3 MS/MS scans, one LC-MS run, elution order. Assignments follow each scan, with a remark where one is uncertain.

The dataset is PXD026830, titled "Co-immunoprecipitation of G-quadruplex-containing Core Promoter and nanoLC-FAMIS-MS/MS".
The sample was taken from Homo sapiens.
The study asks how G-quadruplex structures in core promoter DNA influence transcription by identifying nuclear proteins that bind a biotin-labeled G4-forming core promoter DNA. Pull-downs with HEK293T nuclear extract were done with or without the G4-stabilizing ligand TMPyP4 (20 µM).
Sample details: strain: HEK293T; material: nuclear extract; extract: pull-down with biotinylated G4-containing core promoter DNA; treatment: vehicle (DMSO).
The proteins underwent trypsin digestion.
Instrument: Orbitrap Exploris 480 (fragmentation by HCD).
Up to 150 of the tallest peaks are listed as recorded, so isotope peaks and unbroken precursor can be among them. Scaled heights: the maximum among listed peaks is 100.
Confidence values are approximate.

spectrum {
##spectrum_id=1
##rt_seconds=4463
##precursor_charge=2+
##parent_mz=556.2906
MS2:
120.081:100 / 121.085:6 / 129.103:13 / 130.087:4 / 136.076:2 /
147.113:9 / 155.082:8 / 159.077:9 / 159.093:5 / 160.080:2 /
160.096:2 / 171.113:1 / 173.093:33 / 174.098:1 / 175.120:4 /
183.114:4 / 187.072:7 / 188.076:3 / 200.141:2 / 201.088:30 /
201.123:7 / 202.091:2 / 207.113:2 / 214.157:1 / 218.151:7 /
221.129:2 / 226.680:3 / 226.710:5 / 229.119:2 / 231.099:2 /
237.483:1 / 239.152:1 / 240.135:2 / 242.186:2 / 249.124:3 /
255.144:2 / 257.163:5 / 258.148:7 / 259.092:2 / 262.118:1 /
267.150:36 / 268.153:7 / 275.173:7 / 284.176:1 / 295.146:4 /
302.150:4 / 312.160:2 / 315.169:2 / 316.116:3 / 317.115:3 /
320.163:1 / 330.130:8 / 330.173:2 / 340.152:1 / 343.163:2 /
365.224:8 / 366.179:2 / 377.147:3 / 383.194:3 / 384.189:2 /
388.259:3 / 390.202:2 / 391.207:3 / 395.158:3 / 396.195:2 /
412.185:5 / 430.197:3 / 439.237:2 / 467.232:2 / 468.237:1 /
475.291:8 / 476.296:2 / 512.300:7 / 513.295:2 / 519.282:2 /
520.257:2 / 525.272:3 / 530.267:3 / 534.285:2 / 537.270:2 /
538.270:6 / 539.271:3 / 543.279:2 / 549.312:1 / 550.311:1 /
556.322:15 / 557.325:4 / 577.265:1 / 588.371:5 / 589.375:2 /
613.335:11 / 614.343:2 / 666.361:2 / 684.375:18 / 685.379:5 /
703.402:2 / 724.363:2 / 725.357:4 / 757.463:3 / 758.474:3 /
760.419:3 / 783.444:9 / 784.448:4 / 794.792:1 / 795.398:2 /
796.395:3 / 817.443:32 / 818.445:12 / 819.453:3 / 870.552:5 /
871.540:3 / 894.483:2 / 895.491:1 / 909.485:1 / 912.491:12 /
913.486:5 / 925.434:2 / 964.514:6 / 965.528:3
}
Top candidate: FFGGDISIQK
How sure: high
Mods: none | Monoisotopic mass: 1110.5710 Da | Species: Homo sapiens | Residues the ladder does not order: none
Peak assignments: 120.081 F immonium; 267.150 a2; 817.443 y8; 129.103 y1-H2O; 818.445 y8 M+1; 147.113 y1; 475.291 y4; 258.148 y2-NH3; 275.173 y2; 268.153 a2 M+1; 121.085 F immonium M+1; 964.514 y9; 257.163 y2-H2O; 588.371 y5; 295.146 b2; 130.087 y1-NH3; 388.259 y3; 819.453 y8 M+2; 760.419 y7; 377.147 int FGGD; 476.296 y4 M+1; 703.402 y6; 343.163 int GGDI; 589.375 y5 M+1; 262.118 int FGG

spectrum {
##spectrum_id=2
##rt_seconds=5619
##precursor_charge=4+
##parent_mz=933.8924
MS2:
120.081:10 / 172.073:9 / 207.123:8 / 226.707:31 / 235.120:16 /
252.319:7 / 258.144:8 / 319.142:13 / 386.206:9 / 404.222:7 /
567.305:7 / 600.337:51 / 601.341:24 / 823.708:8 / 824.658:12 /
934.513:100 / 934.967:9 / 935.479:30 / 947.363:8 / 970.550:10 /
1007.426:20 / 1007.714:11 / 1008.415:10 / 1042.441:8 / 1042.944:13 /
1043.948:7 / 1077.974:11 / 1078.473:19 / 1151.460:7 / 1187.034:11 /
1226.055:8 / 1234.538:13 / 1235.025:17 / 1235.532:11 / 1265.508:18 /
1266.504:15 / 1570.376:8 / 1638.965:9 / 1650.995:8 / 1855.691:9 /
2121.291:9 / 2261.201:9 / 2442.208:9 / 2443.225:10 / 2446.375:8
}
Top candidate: NGFPHPEPDC[+57.0215]NPSEAASEESNSEIEQEIPVEQK, carrying a calcium ion in place of two protons (+37.947 Da) at an undetermined site
How sure: low
Peak assignments: 600.337 y5; 601.341 y5 M+1; 1078.473 y19 2+ M+1; 1265.508 b11; 1266.504 b11 M+1; 319.142 b3; 1234.538 y22 2+; 1077.974 y19 2+; 120.081 F immonium; 172.073 b2; 386.206 y3-H2O; 258.144 y2-NH3; 1151.460 b10; 404.222 y3

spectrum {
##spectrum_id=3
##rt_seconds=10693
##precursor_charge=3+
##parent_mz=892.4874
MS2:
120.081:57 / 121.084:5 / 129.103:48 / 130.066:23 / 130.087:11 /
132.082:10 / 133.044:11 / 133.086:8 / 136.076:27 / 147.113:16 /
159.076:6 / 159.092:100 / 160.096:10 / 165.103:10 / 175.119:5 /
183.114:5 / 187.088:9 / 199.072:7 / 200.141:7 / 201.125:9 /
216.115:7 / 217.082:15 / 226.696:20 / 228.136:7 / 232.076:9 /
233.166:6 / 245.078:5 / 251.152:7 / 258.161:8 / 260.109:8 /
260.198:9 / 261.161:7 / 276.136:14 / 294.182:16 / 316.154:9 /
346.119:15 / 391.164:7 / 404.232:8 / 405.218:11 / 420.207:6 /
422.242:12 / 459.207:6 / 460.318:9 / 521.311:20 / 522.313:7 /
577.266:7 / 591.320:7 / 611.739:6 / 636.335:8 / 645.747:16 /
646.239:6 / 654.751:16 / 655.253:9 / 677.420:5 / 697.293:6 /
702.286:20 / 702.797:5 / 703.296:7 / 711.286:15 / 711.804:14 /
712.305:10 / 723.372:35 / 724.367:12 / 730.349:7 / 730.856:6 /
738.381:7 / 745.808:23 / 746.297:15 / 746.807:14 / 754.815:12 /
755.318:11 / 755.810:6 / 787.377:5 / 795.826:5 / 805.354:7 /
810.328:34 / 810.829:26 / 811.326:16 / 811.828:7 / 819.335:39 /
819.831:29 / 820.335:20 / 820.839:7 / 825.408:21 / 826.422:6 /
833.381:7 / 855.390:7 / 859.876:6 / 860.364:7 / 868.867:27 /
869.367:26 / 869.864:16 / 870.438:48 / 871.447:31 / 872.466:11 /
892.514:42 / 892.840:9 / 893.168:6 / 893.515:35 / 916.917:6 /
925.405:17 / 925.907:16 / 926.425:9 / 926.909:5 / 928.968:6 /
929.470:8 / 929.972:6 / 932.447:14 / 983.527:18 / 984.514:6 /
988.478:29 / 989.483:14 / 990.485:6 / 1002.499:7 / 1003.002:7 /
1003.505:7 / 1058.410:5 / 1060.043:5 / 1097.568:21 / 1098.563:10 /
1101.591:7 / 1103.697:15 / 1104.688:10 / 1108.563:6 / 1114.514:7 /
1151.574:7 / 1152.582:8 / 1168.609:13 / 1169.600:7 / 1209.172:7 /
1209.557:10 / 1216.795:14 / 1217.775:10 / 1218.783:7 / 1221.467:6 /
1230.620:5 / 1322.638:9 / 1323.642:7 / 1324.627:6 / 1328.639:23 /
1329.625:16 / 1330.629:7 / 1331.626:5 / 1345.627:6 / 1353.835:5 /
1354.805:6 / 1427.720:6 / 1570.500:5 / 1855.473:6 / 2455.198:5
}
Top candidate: KMTDDELVYNIHLAVNFLVSLLK
How sure: fairly high
Mods: none | Monoisotopic mass: 2674.4404 Da | Species: Homo sapiens | Residues the ladder does not order: K1-L7, Y9-N10, A14-N16, L18-V19, S20-L21
Peak assignments: 120.081 F immonium; 129.103 y1-H2O; 136.076 Y immonium; 702.286 b6-H2O; 147.113 y1; 1103.697 y10; 1216.795 y11; 932.447 b8; 130.087 y1-NH3; 1209.557 b10; 1322.638 b11; 260.198 y2; 460.318 y4; 929.470 b16 2+ M+1; 730.349 b12 2+; 833.381 b7; 1002.499 b17 2+; 703.296 b6-H2O M+1; 1003.505 b17 2+ M+2; 1323.642 b11 M+1; 1003.002 b17 2+ M+1; 730.856 b12 2+ M+1; 929.972 b16 2+ M+2; 928.968 b16 2+; 1108.563 b19 2+; 121.084 F immonium M+1; 1353.835 y12; 677.420 y12 2+